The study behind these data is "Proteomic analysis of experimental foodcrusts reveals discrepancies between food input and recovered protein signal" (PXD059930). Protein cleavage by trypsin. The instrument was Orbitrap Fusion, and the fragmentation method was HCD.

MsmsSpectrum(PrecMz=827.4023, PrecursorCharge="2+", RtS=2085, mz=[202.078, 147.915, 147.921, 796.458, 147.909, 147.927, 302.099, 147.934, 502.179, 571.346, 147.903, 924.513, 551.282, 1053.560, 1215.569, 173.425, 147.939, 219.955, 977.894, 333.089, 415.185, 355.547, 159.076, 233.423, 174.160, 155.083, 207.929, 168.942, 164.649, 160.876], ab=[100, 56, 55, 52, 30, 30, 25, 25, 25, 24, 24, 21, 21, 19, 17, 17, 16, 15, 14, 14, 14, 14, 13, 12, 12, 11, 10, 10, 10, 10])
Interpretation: DADAEVEGAPGAPLDVK (90%)
Mods: none | Chemical formula: C70H112N18O28 | Precursor error: +0.4 ppm | Intensity explained: 30% | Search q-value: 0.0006 | Order taken from the database: D1-D3, A4-E5, G8-A9, P10-A12, P13-K17
Peaks accounted for:
- a2+, 159.076
- b3+, 302.099
- internal-DAEV, 415.185
- b5+, 502.179
- internal-PGAPLD, 551.282
- y5+, 571.346
- y8+, 796.458
- y10+, 924.513
- y11+, 1053.560